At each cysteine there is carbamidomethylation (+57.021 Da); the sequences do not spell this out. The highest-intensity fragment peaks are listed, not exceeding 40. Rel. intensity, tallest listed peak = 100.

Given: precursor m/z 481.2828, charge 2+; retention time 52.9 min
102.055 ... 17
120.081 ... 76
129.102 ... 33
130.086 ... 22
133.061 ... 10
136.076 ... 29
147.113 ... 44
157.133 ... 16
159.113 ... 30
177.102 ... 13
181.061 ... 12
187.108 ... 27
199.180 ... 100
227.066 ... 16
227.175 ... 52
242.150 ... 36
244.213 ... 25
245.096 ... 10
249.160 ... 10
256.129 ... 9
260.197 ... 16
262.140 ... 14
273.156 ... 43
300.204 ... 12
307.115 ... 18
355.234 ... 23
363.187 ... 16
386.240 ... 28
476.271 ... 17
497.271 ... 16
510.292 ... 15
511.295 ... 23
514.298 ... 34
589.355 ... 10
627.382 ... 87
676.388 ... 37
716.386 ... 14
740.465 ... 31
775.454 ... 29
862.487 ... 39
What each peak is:
147.113 y1
262.140 y2
363.187 y3
476.271 y4
589.355 y5
676.388 y6
775.454 y7
862.487 y8
187.108 b2
129.102 y1-H2O
130.086 y1-NH3
159.113 a2
Possible identities:
- VSVSILTDK (0.99)
PTMs: none | Molecular formula: C42H76N10O15 | Theoretical neutral mass: 960.5492 Da | Share of listed intensity explained: 29% | Backbone bonds with an ion: 8 of 8 | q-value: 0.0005 | Order taken from the database: none

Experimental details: Taxonomy: Entamoeba histolytica HM-1:IMSS. Conditions of this sample: strain: HM-1:IMSS; material: trophozoites; genotype: HA-EhRacM overexpression; treatment: DSP crosslinking; medium: BIS medium; extract: anti-HA co-immunoprecipitation eluate. The enzyme used for digestion was trypsin. Spectrometer: Orbitrap Fusion Lumos.